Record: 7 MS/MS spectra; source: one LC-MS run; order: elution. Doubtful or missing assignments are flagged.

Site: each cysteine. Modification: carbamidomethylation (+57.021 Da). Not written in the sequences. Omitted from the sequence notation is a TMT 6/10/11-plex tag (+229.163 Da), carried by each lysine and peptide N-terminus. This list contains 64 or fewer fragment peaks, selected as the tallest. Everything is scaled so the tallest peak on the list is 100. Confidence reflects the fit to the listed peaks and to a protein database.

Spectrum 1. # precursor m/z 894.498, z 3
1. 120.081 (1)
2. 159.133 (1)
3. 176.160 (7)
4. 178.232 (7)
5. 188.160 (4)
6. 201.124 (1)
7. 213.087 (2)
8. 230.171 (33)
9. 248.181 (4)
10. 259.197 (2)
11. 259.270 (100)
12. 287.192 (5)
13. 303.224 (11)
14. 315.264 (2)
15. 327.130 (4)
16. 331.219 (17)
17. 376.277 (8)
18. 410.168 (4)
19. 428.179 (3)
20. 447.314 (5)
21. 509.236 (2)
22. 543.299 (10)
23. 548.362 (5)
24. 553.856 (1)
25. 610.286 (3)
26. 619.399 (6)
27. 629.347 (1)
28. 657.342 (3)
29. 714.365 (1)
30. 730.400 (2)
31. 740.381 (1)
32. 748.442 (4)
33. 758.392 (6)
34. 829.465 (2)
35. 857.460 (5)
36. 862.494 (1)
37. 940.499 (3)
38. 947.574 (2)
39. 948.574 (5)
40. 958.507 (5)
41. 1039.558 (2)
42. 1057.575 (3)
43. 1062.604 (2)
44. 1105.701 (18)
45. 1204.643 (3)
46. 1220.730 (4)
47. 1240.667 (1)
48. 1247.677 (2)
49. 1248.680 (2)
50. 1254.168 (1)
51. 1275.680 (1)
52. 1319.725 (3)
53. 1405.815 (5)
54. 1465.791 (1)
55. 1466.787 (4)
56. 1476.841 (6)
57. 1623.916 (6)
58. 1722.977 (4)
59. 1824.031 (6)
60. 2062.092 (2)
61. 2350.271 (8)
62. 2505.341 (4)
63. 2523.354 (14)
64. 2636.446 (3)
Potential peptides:
#1 TPDNTVTVFAGQDKEATAK isolated at M+1 (99%)
Measured neutral mass: 2680.472 Da (M+1 peak)
Explained peaks: 376.277 (y1), 447.314 (y2), 548.362 (y3), 619.399 (y4), 748.442 (y5), 1105.701 (y6), 1220.730 (y7), 1405.815 (y9), 1476.841 (y10), 1623.916 (y11), 1722.977 (y12), 1824.031 (y13), 2350.271 (y18), 331.219 (b1), 543.299 (b3), 657.342 (b4), 758.392 (b5), 857.460 (b6), 958.507 (b7), 1057.575 (b8), 1204.643 (b9), 1275.680 (b10), 2062.092 (b15), 740.381 (b5-H2O), 940.499 (b7-H2O), 1039.558 (b8-H2O), 303.224 (a1), 629.347 (a4), 730.400 (a5), 829.465 (a6), 201.124 (TV internal), 213.087 (PD internal), 327.130 (PDN internal), 428.179 (PDNT internal), 120.081 (imm(F)), 230.171 (tag ion)

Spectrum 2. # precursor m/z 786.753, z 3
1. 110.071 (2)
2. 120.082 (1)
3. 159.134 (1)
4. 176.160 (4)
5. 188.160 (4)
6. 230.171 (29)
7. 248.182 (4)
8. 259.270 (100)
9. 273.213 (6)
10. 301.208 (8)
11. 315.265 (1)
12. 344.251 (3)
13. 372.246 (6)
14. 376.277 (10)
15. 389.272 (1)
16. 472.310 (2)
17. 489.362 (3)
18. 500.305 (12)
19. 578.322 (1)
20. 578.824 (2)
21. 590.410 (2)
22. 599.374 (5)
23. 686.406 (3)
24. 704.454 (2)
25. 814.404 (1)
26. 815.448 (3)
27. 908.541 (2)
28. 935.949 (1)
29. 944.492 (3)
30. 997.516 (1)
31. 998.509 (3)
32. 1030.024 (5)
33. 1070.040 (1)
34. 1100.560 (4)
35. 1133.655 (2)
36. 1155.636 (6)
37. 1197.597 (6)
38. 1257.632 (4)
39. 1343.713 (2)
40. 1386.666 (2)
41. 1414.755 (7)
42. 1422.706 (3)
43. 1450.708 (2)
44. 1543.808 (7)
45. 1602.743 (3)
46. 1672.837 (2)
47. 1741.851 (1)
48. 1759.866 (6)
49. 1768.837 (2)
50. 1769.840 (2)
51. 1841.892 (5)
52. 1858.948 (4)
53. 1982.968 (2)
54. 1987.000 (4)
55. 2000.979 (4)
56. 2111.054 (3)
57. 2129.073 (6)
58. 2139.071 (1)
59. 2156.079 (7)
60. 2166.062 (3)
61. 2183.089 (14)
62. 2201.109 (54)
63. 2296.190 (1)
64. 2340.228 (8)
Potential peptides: unassigned
Measured neutral mass: 2357.237 Da

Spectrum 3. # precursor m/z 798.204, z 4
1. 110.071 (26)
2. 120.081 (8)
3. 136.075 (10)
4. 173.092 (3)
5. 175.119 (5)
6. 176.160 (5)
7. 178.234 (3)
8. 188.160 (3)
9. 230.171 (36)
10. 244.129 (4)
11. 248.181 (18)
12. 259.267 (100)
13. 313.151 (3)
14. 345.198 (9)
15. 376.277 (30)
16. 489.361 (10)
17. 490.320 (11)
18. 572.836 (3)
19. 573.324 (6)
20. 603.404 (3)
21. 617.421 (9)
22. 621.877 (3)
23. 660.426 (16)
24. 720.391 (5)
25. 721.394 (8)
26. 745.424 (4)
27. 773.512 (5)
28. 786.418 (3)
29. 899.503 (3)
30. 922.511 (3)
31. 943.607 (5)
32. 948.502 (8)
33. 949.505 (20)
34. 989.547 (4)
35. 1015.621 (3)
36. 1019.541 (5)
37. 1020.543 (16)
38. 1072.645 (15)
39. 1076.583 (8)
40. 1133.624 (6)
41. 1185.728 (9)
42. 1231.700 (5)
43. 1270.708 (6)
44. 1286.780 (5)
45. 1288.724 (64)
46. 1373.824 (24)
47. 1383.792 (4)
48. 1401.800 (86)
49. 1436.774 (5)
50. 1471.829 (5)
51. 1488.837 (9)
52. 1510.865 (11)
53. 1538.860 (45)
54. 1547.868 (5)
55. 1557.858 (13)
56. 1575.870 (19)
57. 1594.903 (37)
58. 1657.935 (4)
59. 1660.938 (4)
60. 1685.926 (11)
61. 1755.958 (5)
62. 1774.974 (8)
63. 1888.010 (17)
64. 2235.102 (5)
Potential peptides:
#1 N[Deamidated]KELAESGIHFIGTGVSGGEEGALK isolated at M+1 (90%)
Measured neutral mass: 3188.787 Da (M+1 peak)
Explained peaks: 376.277 (y1), 489.361 (y2), 617.421 (y4), 989.547 (y8), 1076.583 (y9), 345.198 (b1), 1015.621 (b5), 572.836 (b6++), 1231.700 (b7), 1288.724 (b8), 1401.800 (b9), 1538.860 (b10), 1685.926 (b11), 1270.708 (b8-H2O), 1383.792 (b9-H2O), 1510.865 (a10), 1657.935 (a11), 244.129 (GVS internal), 110.071 (imm(H)), 120.081 (imm(F)), 230.171 (tag ion)

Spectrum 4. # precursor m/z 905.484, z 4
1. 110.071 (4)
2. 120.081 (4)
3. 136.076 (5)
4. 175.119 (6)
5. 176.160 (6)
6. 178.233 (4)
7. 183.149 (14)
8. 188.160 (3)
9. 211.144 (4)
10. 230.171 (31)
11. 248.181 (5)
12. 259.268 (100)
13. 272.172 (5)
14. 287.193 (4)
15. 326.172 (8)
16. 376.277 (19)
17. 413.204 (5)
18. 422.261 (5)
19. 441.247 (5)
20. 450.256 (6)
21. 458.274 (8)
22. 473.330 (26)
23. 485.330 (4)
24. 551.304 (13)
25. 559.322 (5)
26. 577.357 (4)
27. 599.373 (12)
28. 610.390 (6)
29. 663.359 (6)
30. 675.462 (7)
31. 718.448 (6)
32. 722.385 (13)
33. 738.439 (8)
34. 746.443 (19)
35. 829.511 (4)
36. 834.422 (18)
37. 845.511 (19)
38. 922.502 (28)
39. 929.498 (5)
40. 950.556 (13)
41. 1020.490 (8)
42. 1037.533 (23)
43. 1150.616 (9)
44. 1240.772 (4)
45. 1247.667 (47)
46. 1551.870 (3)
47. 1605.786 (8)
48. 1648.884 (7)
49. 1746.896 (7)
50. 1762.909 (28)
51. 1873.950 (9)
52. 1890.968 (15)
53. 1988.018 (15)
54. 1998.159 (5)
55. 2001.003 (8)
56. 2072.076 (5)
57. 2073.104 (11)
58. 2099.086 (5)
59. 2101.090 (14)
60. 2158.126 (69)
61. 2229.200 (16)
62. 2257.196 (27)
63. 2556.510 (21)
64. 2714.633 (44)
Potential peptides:
#1 GYTPADANKRDDQPIGVIPIDSIYTPVSR isolated at M+2 (65%)
#2 GYTPADAN[Deamidated]KRDDQPIGVIPIDSIYTPVSR isolated at M+1 (20%)
Measured neutral mass: 3617.907 Da (M+2 peak)
Explained peaks, taking the likeliest candidate: 175.119 (y1), 458.274 (y4), 559.322 (y5), 722.385 (y6), 922.502 (y8), 1037.533 (y9), 1150.616 (y10), 1247.667 (y11), 287.193 (b1), 450.256 (b2), 551.304 (b3), 834.422 (b6), 1762.909 (b12), 1890.968 (b13), 1988.018 (b14), 2158.126 (b16), 2257.196 (b17), 441.247 (y4-NH3), 1873.950 (b13-NH3), 422.261 (a2), 2229.200 (a17), 183.149 (PI-CO internal), 211.144 (PI internal), 326.172 (PID internal), 413.204 (PIDS internal), 136.076 (imm(Y)), 230.171 (tag ion)

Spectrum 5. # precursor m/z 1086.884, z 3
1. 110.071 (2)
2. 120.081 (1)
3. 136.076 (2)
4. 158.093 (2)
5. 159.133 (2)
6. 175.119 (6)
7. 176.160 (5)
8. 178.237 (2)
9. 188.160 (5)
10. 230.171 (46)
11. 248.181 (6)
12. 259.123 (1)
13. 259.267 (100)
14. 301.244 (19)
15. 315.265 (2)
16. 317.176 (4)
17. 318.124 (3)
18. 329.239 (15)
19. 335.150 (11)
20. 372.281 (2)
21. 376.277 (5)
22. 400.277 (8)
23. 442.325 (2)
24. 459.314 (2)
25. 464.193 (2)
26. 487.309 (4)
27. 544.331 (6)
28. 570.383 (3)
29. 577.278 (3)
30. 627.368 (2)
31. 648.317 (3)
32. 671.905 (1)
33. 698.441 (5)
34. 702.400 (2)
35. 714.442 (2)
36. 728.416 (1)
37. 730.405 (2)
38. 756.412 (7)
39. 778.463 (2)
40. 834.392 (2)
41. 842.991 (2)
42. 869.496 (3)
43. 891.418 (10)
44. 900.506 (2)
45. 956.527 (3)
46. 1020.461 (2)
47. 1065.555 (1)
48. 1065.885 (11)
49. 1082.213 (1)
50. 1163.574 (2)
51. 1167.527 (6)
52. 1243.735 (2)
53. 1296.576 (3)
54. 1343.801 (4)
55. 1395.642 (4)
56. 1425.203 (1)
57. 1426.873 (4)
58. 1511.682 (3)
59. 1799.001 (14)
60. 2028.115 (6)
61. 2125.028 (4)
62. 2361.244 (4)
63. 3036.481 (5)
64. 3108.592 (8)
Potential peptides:
#1 VASGM[Oxidation]ELSLKQEDVEFEGWAIECR isolated at M+1 (98%)
Measured neutral mass: 3257.630 Da (M+1 peak)
Explained peaks: 175.119 (y1), 335.150 (y2), 464.193 (y3), 577.278 (y4), 648.317 (y5), 834.392 (y6), 891.418 (y7), 1020.461 (y8), 1167.527 (y9), 1296.576 (y10), 1395.642 (y11), 2125.028 (y15), 329.239 (b1), 400.277 (b2), 487.309 (b3), 544.331 (b4), 158.093 (y1-NH3), 318.124 (y2-NH3), 627.368 (b5-CH4SO), 756.412 (b6-CH4SO), 869.496 (b7-CH4SO), 956.527 (b8-CH4SO), 1426.873 (b10-CH4SO), 1799.001 (b13-CH4SO), 301.244 (a1), 372.281 (a2), 459.314 (a3), 120.081 (imm(F)), 230.171 (tag ion)

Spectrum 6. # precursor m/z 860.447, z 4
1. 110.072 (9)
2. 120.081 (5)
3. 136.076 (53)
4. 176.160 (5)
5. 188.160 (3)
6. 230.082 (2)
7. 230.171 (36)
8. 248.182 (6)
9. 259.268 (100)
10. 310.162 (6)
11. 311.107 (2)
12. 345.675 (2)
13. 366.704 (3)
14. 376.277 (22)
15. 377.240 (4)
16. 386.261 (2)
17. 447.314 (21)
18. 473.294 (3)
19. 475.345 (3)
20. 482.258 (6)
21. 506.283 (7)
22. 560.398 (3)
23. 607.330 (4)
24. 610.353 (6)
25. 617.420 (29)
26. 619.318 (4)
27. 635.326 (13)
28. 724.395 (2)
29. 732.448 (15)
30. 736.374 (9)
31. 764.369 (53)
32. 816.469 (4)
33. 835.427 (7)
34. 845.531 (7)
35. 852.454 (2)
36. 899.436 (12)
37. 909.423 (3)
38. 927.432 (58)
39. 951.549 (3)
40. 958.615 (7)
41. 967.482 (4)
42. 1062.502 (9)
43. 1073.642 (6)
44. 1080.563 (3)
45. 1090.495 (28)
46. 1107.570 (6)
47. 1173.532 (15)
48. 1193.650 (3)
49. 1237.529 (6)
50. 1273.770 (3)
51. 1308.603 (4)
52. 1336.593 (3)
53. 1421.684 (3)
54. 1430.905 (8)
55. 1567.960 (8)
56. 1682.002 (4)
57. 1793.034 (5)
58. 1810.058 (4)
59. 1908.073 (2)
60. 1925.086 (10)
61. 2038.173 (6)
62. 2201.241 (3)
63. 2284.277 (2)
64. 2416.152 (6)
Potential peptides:
#1 FEEEYYM[Oxidation]YLDQNHKDLLDGIAK isolated at M+1 (99%)
Measured neutral mass: 3437.759 Da (M+1 peak)
Explained peaks: 376.277 (y1), 447.314 (y2), 560.398 (y3), 617.420 (y4), 732.448 (y5), 845.531 (y6), 958.615 (y7), 1073.642 (y8), 1430.905 (y9), 1567.960 (y10), 1682.002 (y11), 1810.058 (y12), 1925.086 (y13), 2038.173 (y14), 2201.241 (y15), 377.240 (b1), 506.283 (b2), 635.326 (b3), 764.369 (b4), 927.432 (b5), 1090.495 (b6), 1237.529 (b7), 1793.034 (y12-NH3), 1908.073 (y13-NH3), 2284.277 (y16-CH4SO), 909.423 (b5-H2O), 1173.532 (b7-CH4SO), 1336.593 (b8-CH4SO), 2416.152 (b15-CH4SO), 607.330 (a3), 736.374 (a4), 899.436 (a5), 1062.502 (a6), 311.107 (YM[Oxidation] internal), 473.294 (KD internal), 610.353 (HKD internal), 724.395 (NHKD internal), 110.072 (imm(H)), 120.081 (imm(F)), 136.076 (imm(Y)), 230.171 (tag ion)

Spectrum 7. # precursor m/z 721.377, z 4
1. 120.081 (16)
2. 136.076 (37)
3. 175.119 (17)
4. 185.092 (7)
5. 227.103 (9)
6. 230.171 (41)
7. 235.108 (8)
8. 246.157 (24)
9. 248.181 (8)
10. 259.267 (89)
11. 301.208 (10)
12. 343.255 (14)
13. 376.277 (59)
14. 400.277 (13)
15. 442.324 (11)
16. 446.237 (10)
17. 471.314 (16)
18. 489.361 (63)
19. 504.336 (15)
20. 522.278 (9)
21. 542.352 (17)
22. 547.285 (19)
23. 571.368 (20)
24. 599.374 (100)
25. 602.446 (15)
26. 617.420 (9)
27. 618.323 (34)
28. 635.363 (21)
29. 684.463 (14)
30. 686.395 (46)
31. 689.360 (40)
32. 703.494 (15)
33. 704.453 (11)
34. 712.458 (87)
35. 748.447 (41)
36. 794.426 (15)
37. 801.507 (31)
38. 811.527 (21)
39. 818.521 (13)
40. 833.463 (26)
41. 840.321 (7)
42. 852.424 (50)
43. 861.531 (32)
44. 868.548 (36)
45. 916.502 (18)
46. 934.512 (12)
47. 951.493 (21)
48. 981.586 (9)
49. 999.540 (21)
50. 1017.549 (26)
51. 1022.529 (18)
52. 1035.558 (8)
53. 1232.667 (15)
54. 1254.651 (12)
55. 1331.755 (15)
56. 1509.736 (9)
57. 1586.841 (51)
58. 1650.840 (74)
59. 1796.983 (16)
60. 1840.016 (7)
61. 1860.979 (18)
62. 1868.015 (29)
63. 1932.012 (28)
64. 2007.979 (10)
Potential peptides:
#1 AVAAGIVGVQVDGM[Oxidation]DPLAVYAATAEAR plus a sodium ion in place of a proton (+21.982 Da), site not determined (90%)
Measured neutral mass: 2881.479 Da
Explained peaks: 175.119 (y1), 246.157 (y2), 446.237 (y4), 547.285 (y5), 618.323 (y6), 689.360 (y7), 852.424 (y8), 951.493 (y9), 1022.529 (y10), 1232.667 (y12), 301.208 (b1), 400.277 (b2), 471.314 (b3), 542.352 (b4), 599.374 (b5), 712.458 (b6), 811.527 (b7), 868.548 (b8), 1331.755 (b12), 1650.840 (b15), 1860.979 (b17), 1932.012 (b18), 2007.979 (y20-CH4SO), 1586.841 (b15-CH4SO), 1796.983 (b17-CH4SO), 1868.015 (b18-CH4SO), 684.463 (a6), 235.108 (YA internal), 136.076 (imm(Y)), 230.171 (tag ion)

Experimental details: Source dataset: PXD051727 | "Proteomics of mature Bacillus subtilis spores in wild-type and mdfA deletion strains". organism=Bacillus subtilis PY79. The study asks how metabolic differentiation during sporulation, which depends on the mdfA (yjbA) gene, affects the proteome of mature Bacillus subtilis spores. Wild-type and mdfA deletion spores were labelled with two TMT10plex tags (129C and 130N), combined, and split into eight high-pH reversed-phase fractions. Recorded for this sample: strain: PY79; material: mature spores; extract: high pH reversed-phase peptide fraction; fraction: 4. Cleavage enzyme: trypsin. Note that the instrument was Orbitrap Fusion.